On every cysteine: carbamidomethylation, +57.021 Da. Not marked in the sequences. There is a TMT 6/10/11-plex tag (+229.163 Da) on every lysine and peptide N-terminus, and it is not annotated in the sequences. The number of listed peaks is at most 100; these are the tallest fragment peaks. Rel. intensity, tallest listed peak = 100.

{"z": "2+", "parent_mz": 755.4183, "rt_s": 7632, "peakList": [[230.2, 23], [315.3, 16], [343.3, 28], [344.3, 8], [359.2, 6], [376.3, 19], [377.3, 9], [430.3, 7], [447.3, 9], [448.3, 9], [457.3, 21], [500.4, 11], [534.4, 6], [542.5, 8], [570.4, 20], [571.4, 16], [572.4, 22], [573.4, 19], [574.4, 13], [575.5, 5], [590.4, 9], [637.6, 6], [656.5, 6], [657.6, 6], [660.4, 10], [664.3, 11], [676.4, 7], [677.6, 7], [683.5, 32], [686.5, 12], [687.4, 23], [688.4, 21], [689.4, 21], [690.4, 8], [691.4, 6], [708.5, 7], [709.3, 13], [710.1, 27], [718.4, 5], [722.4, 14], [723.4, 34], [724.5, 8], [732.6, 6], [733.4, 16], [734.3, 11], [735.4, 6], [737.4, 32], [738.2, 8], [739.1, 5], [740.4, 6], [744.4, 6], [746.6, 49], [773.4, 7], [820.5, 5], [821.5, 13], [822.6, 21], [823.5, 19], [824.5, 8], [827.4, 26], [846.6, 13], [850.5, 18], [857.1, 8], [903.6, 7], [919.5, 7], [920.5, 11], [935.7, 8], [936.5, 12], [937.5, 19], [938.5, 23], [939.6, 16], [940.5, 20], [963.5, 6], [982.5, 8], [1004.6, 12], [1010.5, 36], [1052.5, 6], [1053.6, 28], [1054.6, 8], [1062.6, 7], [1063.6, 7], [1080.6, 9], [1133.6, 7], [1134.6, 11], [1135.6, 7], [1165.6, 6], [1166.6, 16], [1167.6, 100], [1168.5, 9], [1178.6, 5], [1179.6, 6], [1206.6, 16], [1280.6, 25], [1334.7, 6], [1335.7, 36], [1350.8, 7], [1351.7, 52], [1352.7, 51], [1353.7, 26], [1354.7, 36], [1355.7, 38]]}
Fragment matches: 664.3 y6 | 827.4 y7 | 940.5 y8 | 1053.6 y9 | 1167.6 y10 | 343.3 b1 | 457.3 b2 | 570.4 b3 | 683.5 b4 | 846.6 b5 | 903.6 b6 | 1004.6 b7 | 1135.6 b8 | 1206.6 b9 | 1335.7 b10 | 315.3 a1 | 542.5 a3 | 746.6 p-18^2 | 1054.6 y9 iso1 | 1168.5 y10 iso1
Candidate: INLIYGTMAER
Confidence: 99%
Competing matches: none in contention
Mods: only the fixed ones | Chemical formula: C64[13C]4H113N16[15N]O19S | Error: -0.2 ppm | Intensity explained: 30% | Cleavages seen: 10 of 10 | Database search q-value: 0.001 | Protein match: MOB kinase activator 3C (MOB3C, Q70IA8) | Protein positions: 71-81 | Precursor neutral mass: 1508.822 Da

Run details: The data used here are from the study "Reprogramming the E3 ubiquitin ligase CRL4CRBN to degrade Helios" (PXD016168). Sample origin: Homo sapiens. The sample: run type: fraction series; strain: Jurkat; material: cells; health: T-cell acute lymphoblastic leukemia cell line; time: 4 hours; tmt channels: vehicle (DMSO) x3, ALV1 1 µM, ALV2 1 µM; fraction: 3. Enzyme: trypsin. The mass spectrometer used was Orbitrap Fusion Lumos, with CID as the fragmentation method. Fragment tolerance: 0.5 m/z.